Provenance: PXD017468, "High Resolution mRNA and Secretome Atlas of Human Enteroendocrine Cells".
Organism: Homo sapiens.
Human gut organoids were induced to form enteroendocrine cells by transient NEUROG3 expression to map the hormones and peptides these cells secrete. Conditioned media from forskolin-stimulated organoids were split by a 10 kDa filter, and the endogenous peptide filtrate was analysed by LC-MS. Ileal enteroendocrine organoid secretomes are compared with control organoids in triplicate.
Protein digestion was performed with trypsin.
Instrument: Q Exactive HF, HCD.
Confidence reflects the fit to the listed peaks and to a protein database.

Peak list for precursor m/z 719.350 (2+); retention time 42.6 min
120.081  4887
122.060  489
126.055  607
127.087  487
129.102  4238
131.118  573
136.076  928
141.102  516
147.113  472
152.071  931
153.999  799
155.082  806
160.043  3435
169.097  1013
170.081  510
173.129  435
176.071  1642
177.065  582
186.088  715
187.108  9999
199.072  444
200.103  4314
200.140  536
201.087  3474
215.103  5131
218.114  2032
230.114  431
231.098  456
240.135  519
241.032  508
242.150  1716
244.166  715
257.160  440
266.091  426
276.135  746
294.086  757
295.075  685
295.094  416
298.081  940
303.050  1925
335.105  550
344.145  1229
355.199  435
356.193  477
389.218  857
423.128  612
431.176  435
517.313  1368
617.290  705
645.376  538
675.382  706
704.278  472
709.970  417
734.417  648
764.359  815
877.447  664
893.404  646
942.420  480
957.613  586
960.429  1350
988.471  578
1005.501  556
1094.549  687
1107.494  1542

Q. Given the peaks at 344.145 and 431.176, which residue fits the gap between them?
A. Observed 87.031, residue mass 87.032, matched to serine (S).

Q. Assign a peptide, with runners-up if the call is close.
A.
1) DVESDSAKQFLQA, 0.99

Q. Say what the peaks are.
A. imm(F) 120.081 | a2 187.108 | y2-H2O 200.103 | internal AK 200.140 | y2-NH3 201.087 | b2 215.103 | y2 218.114 | internal LQ 242.150 | internal KQ 257.160 | internal QF 276.135 | b3 344.145 | internal QFL 389.218 | b4 431.176 | internal KQFL 517.313 | b7 704.278 | y6 734.417 | b9-H2O 942.420 | b9 960.429 | y10 1094.549 | b10 1107.494